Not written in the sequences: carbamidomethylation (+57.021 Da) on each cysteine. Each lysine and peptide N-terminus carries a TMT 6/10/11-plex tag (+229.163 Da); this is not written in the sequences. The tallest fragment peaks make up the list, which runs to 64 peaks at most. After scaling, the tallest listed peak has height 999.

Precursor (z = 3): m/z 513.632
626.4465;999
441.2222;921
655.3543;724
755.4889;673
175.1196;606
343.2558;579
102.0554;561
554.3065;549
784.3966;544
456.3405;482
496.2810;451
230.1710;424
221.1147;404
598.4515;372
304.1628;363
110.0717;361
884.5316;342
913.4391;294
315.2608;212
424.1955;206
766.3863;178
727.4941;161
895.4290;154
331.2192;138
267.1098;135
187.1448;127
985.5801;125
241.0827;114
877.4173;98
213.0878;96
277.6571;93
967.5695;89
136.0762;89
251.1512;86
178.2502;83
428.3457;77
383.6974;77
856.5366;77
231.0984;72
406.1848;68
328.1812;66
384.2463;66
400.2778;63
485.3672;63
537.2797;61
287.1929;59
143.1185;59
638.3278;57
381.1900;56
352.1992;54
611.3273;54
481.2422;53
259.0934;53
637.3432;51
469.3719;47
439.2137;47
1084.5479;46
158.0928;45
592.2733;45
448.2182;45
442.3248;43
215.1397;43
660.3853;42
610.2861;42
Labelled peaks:
- 175.1196: y1 +R
- 304.1628: y2 +Q(deam)
- 441.2222: y3 +H
- 221.1147: y3^2
- 554.3065: y4 +L
- 277.6571: y4^2
- 655.3543: y5 +T
- 328.1812: y5^2
- 784.3966: y6 +E
- 913.4391: y7 +E
- 343.2558: b1 +L
- 456.3405: b2 +L
- 626.4465: b4 +GL
- 755.4889: b5 +E
- 884.5316: b6 +E
- 985.5801: b7 +T
- 158.0928: y1-NH3
- 424.1955: y3-NH3
- 537.2797: y4-NH3
- 637.3432: y5-H2O
- 638.3278: y5-NH3
- 766.3863: y6-H2O
- 383.6974: y6-H2O^2
- 895.4290: y7-H2O
- 448.2182: y7-H2O^2
- 967.5695: b7-H2O
- 315.2608: a1
- 428.3457: a2
- 485.3672: a3
- 598.4515: a4
- 727.4941: a5
- 856.5366: a6
- 187.1448: internal-TL-CO
- 213.0878: internal-ET-H2O
- 215.1397: internal-TL
- 231.0984: internal-ET
- 241.0827: internal-EE-H2O
- 251.1512: internal-LH
- 259.0934: internal-EE
- 267.1098: internal-HQ(deam)
- 352.1992: internal-TLH
- 481.2422: internal-ETLH
- 102.0554: imm. E
- 110.0717: imm. H
- 230.1710: intact tag
Best candidate: LLGLEETLHQ(deam)R (confident, 99%)
Modifications: deamidation on Q10
Elemental formula: C65[13C]4H116N17[15N]O21
Calculated mass: 1537.8667 Da
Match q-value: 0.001
Protein: ATPase AAA-2 domain protein (Dhaf_0389, B8G1T3)
Location: 507-517
Protein's organism: Desulfitobacterium hafniense
Neutral mass: 1537.874 Da

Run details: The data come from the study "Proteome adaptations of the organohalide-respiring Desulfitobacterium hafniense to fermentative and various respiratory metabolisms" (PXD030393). Biological source: Desulfitobacterium hafniense DCB-2. Sample conditions: strain: DCB-2; material: cells; extract: OFF-Gel peptide fraction; fraction: 03. Digestion of the proteins employed trypsin. Acquired on Orbitrap Fusion Lumos with HCD.